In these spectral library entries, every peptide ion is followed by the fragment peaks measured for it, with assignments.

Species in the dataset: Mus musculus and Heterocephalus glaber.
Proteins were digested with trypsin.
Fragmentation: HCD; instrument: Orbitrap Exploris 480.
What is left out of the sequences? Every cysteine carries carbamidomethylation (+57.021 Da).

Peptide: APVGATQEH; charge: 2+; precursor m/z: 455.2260
(110.072,143) <Imm-H>
(129.102,53)
(141.102,370) <a(2)>
(156.077,371) <y(1)>
(169.097,397) <b(2)>
(169.114,49)
(169.117,54)
(169.134,352) <internal-PV-28>
(173.130,110)
(178.282,47)
(197.129,124) <internal-PV>
(210.025,50)
(227.944,401)
(230.115,89) <internal-TQ>
(252.735,51)
(267.109,100) <y(2)-18>
(268.168,68) <b(3)>
(285.120,116) <y(2)>
(325.186,111) <b(4)>
(396.150,81) <y(3)-17>
(419.708,405) <y(8)(2+)>
(514.228,177) <y(4)>
(585.258,110) <y(5)>
(586.271,59)
(624.273,138) <y(6)-18>
(642.286,999) <y(6)>
(708.316,51)
(741.349,520) <y(7)>
(838.399,72) <y(8)>
(842.320,49)
How sure: high

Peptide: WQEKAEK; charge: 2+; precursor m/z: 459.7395
(129.103,293) <y(1)-18>
(130.066,169)
(130.086,141) <y(1)-17>
(132.081,269)
(147.113,260) <y(1)>
(158.060,322)
(159.092,999) <Imm-W>
(170.060,335)
(204.114,147)
(227.933,119)
(240.135,105)
(241.099,72)
(258.146,86) <y(2)-18>
(276.156,88) <y(2)>
(286.118,71)
(298.119,160) <b(2)-17>
(315.146,95) <b(2)>
(329.184,70) <y(3)-18>
(347.194,208) <y(3)>
(364.188,76)
(383.690,95)
(428.221,101)
(428.715,271)
(437.228,111)
(440.216,88)
(442.712,118)
(451.225,448) <precursor-17(2+)>
(475.289,141) <y(4)>
(569.256,78)
(586.317,121) <y(5)-18>
(604.331,452) <y(5)>
(616.331,131)
(626.295,100) <b(5)-17>
(714.381,144) <y(6)-18>
(715.366,364) <y(6)-17>
(727.358,151)
(732.389,414) <y(6)>
(744.389,232)
(755.338,85) <b(6)-17>
(770.376,121)
How sure: high

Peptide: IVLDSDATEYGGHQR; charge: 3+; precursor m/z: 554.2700
(136.076,79) <Imm-Y>
(147.113,49)
(175.119,79) <y(1)>
(185.165,999) <a(2)>
(201.124,93) <internal-LD-28>
(203.067,69) <internal-DS>
(213.160,390) <b(2)>
(227.944,275)
(229.118,181) <internal-LD>
(231.098,51) <internal-TE>
(300.084,75) <internal-DSD-18>
(303.180,126) <y(2)>
(318.094,131) <internal-DSD>
(389.129,115) <internal-DSDA>
(413.167,53)
(431.180,75) <internal-LDSD>
(440.237,88) <y(3)>
(472.168,70)
(474.220,100) <y(8)(2+)>
(490.180,52)
(497.261,117) <y(4)>
(509.742,74) <y(9)(2+)>
(601.768,59) <y(11)-18(2+)>
(610.768,134) <y(11)(2+)>
(659.279,58) <y(12)-18(2+)>
(668.277,153) <y(12)(2+)>
(700.329,54)
(716.324,69)
(717.343,721) <y(6)>
(724.826,127) <y(13)(2+)>
(725.317,113)
(819.411,78)
(828.371,52) <y(7)-18>
(846.385,520) <y(7)>
(947.435,579) <y(8)>
(1018.470,276) <y(9)>
(1019.486,131)
(1133.510,122) <y(10)>
(1220.534,164) <y(11)>
(1335.570,127) <y(12)>
How sure: high

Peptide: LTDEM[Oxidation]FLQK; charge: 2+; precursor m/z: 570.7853
(129.103,253) <y(1)-18>
(130.085,91) <y(1)-17>
(142.123,284)
(147.113,244) <y(1)>
(152.108,133)
(173.128,94)
(187.145,625) <a(2)>
(197.130,124) <b(2)-18>
(215.139,320) <b(2)>
(227.921,135)
(227.952,999)
(257.161,115) <y(2)-18>
(258.146,231) <y(2)-17>
(275.170,269) <y(2)>
(312.157,130) <b(3)-18>
(348.746,95)
(388.258,258) <y(3)>
(392.112,279) <internal-DEM[Oxidation]>
(425.250,89)
(440.673,104)
(493.168,124)
(511.181,99)
(535.322,272) <y(4)>
(539.184,206) <internal-DEM[Oxidation]F>
(618.366,121)
(652.276,137)
(682.364,196) <y(5)>
(689.304,102)
(735.728,97)
(747.397,115)
(807.936,107)
(811.406,283) <y(6)>
(844.460,100)
(862.427,691) <y(7)-64>
(908.434,91) <y(7)-18>
(926.428,646) <y(7)>
(945.466,116)
(963.479,404) <y(8)-64>
(973.458,132)
(1027.471,599) <y(8)>
How sure: high

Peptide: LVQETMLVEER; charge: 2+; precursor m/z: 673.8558
(136.076,69)
(147.077,83)
(175.072,117)
(175.120,181) <y(1)>
(185.165,267) <a(2)>
(201.087,134)
(201.124,102)
(227.934,414)
(227.965,114)
(258.108,72)
(270.145,574)
(288.154,257)
(304.164,148) <y(2)>
(314.171,81) <y(5)-18(2+)>
(331.197,77)
(359.193,116)
(417.245,130)
(488.238,96)
(532.273,145) <y(4)>
(546.287,108)
(558.776,189) <y(9)-18(2+)>
(633.319,511)
(645.357,205) <y(5)>
(665.844,72)
(743.372,109)
(744.353,161)
(761.380,871)
(776.396,161) <y(6)>
(860.446,999)
(877.451,258) <y(7)>
(885.377,85)
(971.489,85)
(989.492,875)
(1006.493,303) <y(8)>
(1047.427,69)
(1048.435,114)
(1060.527,827)
(1117.531,88) <y(9)-17>
(1134.542,255) <y(9)>
(1173.615,96)
How sure: high